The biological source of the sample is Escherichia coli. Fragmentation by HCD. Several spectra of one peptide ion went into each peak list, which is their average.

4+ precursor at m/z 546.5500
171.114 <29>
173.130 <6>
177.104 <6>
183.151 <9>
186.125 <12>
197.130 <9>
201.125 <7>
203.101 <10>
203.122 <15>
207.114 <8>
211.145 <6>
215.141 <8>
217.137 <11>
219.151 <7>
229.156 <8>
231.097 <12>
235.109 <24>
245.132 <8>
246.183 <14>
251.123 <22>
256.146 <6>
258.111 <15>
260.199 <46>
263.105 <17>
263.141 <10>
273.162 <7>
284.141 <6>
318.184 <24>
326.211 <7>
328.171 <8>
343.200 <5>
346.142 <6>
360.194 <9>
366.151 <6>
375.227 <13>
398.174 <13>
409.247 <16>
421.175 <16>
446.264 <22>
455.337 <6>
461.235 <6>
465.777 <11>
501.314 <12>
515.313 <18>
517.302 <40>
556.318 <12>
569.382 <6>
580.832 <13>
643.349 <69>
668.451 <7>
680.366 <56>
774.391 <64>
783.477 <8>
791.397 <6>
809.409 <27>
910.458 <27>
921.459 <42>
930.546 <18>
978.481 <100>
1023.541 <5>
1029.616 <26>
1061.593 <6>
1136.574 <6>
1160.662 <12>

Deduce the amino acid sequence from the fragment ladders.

The 4+ precursor at m/z 546.5500 corresponds to a neutral mass of 2182.171 Da.

y ions in order from the C-terminus, measured from water plus a proton (19.018):
y2 260.199: +241.181 = a gap (could be K + L/I, in either order)
y3 375.227: +115.028 = D
y4 446.264: +71.037 = A
y5 517.302: +71.038 = A
y6 680.366: +163.064 = Y
y7 809.409: +129.043 = E
y8 910.458: +101.049 = T
y9 1023.541: +113.083 = L/I
The whole peptide (MH+) lies 1159.64 above the last y ion, matching a stretch of undetermined residues

Beginning at a proton (1.007), read the b ions from the N-terminus:
b? 455.337: +454.330 = a stretch of undetermined residues
b? 569.382: +114.045 = N
b? 668.451: +99.069 = V
b? 783.477: +115.026 = D
b? 930.546: +147.069 = F
b? 1029.616: +99.070 = V
b? 1160.662: +131.046 = M

Together the steps give [454.330 Da]NVDFVMLTEYAAD[241.181 Da], with each open stretch written as its mass. L = Leu or Ile.

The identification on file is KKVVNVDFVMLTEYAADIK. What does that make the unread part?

KKVV accounts for the 454.330 gap (calc. 454.327).
IK accounts for the 241.181 gap (calc. 241.179).
The peptide's calculated mass is 2182.171 Da.

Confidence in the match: 99%
Ion assignments:
mz,ion
258.111,internal AAD
260.199,y2
375.227,y3
421.175,internal YAAD
446.264,y4
455.337,b4
465.777,b8²⁺
515.313,b9²⁺
517.302,y5
569.382,b5
580.832,b10²⁺
668.451,b6
680.366,y6
783.477,b7
791.397,y7-H2O
809.409,y7
910.458,y8
930.546,b8
1023.541,y9
1029.616,b9
1136.574,y10-H2O
1160.662,b10